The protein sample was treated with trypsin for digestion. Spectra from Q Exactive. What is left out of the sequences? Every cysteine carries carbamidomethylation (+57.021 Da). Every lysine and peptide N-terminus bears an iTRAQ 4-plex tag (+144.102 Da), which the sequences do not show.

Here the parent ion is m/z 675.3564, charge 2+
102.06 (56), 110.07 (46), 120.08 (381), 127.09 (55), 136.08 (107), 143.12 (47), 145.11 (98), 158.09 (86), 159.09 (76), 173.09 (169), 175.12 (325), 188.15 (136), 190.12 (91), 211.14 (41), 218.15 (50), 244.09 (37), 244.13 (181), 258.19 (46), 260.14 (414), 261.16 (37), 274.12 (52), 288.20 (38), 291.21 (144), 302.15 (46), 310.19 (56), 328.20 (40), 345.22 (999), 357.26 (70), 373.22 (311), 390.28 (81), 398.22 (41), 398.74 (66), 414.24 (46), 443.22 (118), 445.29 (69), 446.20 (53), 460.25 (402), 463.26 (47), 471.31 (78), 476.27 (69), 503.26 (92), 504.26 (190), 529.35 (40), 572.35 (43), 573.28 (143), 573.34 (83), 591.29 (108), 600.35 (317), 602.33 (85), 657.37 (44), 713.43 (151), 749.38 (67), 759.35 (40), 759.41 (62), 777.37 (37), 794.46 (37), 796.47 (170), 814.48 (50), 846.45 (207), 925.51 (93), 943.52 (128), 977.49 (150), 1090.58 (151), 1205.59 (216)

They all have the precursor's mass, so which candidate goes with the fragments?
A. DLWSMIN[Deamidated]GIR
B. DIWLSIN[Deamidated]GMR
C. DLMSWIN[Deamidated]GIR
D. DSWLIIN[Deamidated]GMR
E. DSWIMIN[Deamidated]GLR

Option C: DLMSWIN[Deamidated]GIR. b and y ion matches: 10 for A, 7 for B, 14 for C, 5 for D and 8 for E.

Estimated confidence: 99%
Fragment ions: 145.11 [whole tag]; 158.09 [y1-17]; 159.09 [imm. W]; 175.12 [y1]; 260.14 [b1]; 274.12 [SW internal]; 288.20 [y2]; 328.20 [y3-17]; 345.22 [y3]; 373.22 [b2]; 443.22 [y4-17]; 460.25 [y4]; 476.27 [a3]; 504.26 [b3]; 573.28 [b4-18]; 573.34 [y5]; 591.29 [b4]; 749.38 [a5]; 759.35 [b5-18]; 759.41 [y6]; 777.37 [b5]; 846.45 [y7]; 977.49 [y8]; 1090.58 [y9]